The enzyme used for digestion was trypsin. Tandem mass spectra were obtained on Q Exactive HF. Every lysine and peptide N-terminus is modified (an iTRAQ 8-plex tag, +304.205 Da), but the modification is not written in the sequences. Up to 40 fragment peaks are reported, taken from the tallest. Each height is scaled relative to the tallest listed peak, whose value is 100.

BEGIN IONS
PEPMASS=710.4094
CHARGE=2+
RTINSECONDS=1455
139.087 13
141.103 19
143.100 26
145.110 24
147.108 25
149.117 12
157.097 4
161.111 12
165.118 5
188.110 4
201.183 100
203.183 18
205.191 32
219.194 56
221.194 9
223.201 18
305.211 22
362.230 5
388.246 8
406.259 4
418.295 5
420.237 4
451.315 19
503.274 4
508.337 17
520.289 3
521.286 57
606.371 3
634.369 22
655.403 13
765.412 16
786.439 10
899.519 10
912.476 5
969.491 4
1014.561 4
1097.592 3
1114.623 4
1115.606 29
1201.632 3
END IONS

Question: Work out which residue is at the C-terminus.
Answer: K = lysine.

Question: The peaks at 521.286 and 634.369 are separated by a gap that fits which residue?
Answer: The interval measures 113.083 and matches leucine or isoleucine (L/I), residue mass 113.084.

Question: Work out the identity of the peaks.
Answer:
305.211  intact tag
406.259  b1
451.315  y1
503.274  b2-H2O
508.337  y2
521.286  b2
606.371  a3
634.369  b3
655.403  y3
765.412  b4
786.439  y4
899.519  y5
912.476  b5
969.491  b6
1014.561  y6

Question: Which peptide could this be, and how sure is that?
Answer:
  TDIMFGK 99%

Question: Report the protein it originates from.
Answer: Microtubule-associated protein (A0A3Q1ESE8), residues 632 to 638; it is shared, with other genes numbering 4.

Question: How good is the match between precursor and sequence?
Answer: A theoretical m/z of 710.4099 puts the error at -0.7 ppm.

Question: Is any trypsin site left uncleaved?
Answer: No, none.